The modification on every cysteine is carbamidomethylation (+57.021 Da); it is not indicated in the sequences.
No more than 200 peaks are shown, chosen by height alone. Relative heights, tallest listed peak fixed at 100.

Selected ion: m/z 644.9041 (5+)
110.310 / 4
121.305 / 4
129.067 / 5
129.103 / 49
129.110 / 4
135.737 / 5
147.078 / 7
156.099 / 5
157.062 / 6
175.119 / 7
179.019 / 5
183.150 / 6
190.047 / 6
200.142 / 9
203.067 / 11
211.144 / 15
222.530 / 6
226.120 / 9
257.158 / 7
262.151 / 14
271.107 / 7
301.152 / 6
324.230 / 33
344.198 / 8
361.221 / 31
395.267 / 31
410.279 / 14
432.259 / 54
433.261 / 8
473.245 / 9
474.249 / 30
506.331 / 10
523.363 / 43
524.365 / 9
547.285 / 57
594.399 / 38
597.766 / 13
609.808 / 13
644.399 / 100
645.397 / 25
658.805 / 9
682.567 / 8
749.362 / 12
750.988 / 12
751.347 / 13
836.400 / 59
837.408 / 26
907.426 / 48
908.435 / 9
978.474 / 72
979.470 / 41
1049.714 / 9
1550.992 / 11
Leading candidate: KAPLLASDSSSSGGSHSEDGDQKAASAMDAVSR as its M+1 isotope - 90%
Modified residues: none
Chemical formula: C128H211N41O54S
Theoretical neutral mass: 3218.4746 Da
Explained intensity: 64%
Source protein: Serine/threonine-protein phosphatase 6 regulatory subunit 2 (PPP6R2, O75170)
Precursor neutral mass: 3219.484 Da (M+1 peak)
Ion assignments: 175.12 [y1], 262.15 [y2], 361.22 [y3], 432.26 [y4], 547.29 [y5], 749.36 [y7], 836.40 [y8], 907.43 [y9], 978.47 [y10], 200.14 [b2], 410.28 [b4], 523.36 [b5], 594.40 [b6], 344.20 [y3-NH3], 506.33 [b5-NH3], 183.15 [internal PL-CO], 203.07 [internal SD], 211.14 [internal PL], 301.15 [internal AASA], 324.23 [internal PLL], 395.27 [internal APLL], 433.26 [y4 iso1], 524.37 [b5 iso1], 837.41 [y8 iso1], 908.44 [y9 iso1], 979.47 [y10 iso1]

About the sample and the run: Species: Homo sapiens. For digestion, trypsin was used. Tandem mass spectra were obtained by HCD.